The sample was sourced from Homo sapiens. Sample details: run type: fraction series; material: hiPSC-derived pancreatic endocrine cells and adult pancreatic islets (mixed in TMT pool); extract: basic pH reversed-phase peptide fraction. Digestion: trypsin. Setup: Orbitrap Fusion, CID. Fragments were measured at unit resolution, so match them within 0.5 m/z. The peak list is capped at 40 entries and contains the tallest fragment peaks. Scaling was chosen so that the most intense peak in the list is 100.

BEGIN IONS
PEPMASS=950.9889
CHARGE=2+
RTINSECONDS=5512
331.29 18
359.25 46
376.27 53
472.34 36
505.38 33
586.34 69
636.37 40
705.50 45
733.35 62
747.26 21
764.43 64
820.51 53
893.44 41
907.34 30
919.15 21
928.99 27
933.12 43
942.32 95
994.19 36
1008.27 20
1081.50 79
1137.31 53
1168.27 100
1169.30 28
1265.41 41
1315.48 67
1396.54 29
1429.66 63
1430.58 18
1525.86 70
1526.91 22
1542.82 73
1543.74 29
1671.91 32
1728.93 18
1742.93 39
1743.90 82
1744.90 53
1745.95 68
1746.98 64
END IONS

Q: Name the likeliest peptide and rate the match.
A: (+229.16)-ELNFSSTEQMEK(+229.16) (high)

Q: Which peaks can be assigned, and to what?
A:
m/z 331.29: a1
m/z 359.25: b1
m/z 376.27: y1
m/z 472.34: b2
m/z 505.38: y2
m/z 586.34: b3
m/z 636.37: y3
m/z 733.35: b4
m/z 747.26: y4-NH3
m/z 764.43: y4
m/z 820.51: b5
m/z 893.44: y5
m/z 907.34: b6
m/z 942.32: precursor-H2O^2
m/z 994.19: y6
m/z 1008.27: b7
m/z 1081.50: y7
m/z 1137.31: b8
m/z 1168.27: y8
m/z 1169.30: y8 isotope
m/z 1265.41: b9
m/z 1315.48: y9
m/z 1396.54: b10
m/z 1429.66: y10
m/z 1430.58: y10 isotope
m/z 1525.86: b11
m/z 1526.91: b11 isotope
m/z 1542.82: y11
m/z 1543.74: y11 isotope

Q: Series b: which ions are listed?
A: b1, b2, b3, b4, b5, b6, b7, b8, b9, b10 and b11.

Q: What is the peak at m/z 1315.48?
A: The ion observed at m/z 1315.48 is y9. It represents the last 9 residues (FSSTEQMEK), charge 1+.